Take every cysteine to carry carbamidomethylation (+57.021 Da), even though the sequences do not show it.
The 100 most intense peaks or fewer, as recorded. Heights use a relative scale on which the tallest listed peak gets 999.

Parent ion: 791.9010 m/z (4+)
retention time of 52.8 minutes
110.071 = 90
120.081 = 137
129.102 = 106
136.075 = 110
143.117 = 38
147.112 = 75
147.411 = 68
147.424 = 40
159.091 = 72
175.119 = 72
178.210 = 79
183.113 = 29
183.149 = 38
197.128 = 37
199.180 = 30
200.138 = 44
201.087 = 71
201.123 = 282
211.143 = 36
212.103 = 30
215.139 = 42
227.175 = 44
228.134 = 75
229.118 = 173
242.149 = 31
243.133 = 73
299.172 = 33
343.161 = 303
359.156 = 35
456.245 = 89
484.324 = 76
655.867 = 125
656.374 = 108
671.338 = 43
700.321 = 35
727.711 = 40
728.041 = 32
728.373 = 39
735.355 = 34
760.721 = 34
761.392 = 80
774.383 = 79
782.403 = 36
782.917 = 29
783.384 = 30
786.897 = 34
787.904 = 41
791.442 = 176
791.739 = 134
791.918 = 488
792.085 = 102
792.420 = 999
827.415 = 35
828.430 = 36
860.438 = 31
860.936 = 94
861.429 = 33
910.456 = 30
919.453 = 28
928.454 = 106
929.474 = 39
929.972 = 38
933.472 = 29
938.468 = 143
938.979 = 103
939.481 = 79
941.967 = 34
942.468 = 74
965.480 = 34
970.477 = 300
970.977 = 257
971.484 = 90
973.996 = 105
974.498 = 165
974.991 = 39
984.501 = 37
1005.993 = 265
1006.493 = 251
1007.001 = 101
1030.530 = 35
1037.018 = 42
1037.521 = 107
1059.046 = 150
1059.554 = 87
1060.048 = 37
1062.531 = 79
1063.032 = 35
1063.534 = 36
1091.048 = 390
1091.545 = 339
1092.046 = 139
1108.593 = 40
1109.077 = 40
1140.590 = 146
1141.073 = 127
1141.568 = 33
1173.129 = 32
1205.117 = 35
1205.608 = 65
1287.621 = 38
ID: DLNLAGTAEVGLAGYFM(ox)DHTVAFRDLPVR
P(correct): 99%
Formula: C141H218N38O43S; Calculated monoisotopic mass: 3163.5761 Da; Error: -0.4 ppm; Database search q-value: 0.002; Measured neutral mass: 3163.575 Da
Marked peaks:
| m/z | ion |
|---|---|
| 110.071 | Imm-H |
| 120.081 | Imm-F |
| 136.075 | Imm-Y |
| 175.119 | y1 |
| 183.149 | int. LP-CO |
| 197.128 | int. PV |
| 200.138 | int. LN-CO |
| 201.087 | int. AE |
| 201.123 | a2 |
| 211.143 | int. LP |
| 228.134 | int. LN |
| 229.118 | b2 |
| 242.149 | int. LAG |
| 299.172 | int. NLA |
| 343.161 | b3 |
| 359.156 | int. GTAE |
| 456.245 | b4 |
| 484.324 | y4 |
| 655.867 | y11++ |
| 656.374 | y11++ M+1 |
| 727.711 | y19+++ |
| 728.041 | y19+++ M+1 |
| 728.373 | y19+++ M+2 |
| 760.721 | y20+++ |
| 786.897 | y13++ |
| 827.415 | y22+++ |
| 828.430 | y14-CH4SO++ |
| 860.438 | y14++ |
| 933.472 | y15-NH3++ |
| 938.468 | y16-CH4SO++ |
| 938.979 | y16-CH4SO++ M+1 |
| 939.481 | y16-CH4SO++ M+2 |
| 941.967 | y15++ |
| 942.468 | y15++ M+1 |
| 970.477 | y16++ |
| 970.977 | y16++ M+1 |
| 971.484 | y16++ M+2 |
| 973.996 | y17-CH4SO++ |
| 974.498 | y17-CH4SO++ M+1 |
| 974.991 | y17-CH4SO++ M+2 |
| 984.501 | b10 |
| 1005.993 | y17++ |
| 1006.493 | y17++ M+1 |
| 1007.001 | y17++ M+2 |
| 1030.530 | y18-CH4SO++ |
| 1059.046 | y19-CH4SO++ |
| 1059.554 | y19-CH4SO++ M+1 |
| 1060.048 | y19-CH4SO++ M+2 |
| 1062.531 | y18++ |
| 1063.032 | y18++ M+1 |
| 1063.534 | y18++ M+2 |
| 1091.048 | y19++ |
| 1091.545 | y19++ M+1 |
| 1092.046 | y19++ M+2 |
| 1108.593 | y20-CH4SO++ |
| 1109.077 | y20-CH4SO++ M+1 |
| 1140.590 | y20++ |
| 1141.073 | y20++ M+1 |
| 1141.568 | y20++ M+2 |
| 1205.117 | y21++ |
| 1205.608 | y21++ M+1 |

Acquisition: Sample conditions: run type: standard; material: synthetic tryptic peptide pool. Mass spectrometer Orbitrap Fusion ETD, fragmentation HCD. Sample: chemically synthesised peptides.